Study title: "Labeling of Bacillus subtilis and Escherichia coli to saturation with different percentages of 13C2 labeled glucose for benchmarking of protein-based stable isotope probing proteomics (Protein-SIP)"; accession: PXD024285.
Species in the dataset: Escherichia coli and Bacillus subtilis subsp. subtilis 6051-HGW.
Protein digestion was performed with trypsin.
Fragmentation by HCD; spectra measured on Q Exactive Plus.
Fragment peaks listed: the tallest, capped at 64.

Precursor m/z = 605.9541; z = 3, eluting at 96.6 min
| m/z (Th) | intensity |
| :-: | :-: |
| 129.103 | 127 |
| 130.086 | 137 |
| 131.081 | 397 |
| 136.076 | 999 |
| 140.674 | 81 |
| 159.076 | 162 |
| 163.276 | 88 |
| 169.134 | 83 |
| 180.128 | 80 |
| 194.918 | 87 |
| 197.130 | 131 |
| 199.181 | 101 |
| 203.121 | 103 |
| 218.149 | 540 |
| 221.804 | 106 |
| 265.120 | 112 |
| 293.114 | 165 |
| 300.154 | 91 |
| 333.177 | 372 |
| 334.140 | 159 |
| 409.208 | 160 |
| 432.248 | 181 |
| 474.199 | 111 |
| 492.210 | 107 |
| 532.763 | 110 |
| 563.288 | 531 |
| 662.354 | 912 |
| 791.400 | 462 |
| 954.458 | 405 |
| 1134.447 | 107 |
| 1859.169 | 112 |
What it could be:
  SAFGELEQYEVMVDAK | 0.99
Theoretical neutral mass: 1814.8397 Da
Bonds covered: 9 of 15
Measured neutral mass: 1814.840 Da
Stretches of unproven order: S1-A2, F3-E5, L6-Q8, A15-K16
Fragment annotation:
mz,ion
129.10,y1-H2O
130.09,y1-NH3
131.08,a2
136.08,imm. Y
159.08,b2
218.15,y2
265.12,int. YE-CO
293.11,int. YE
300.15,int. GEL
333.18,y3
334.14,int. FGE
432.25,y4
474.20,b5-H2O
492.21,b5
532.76,y9-H2O++
563.29,y5
662.35,y6
791.40,y7
954.46,y8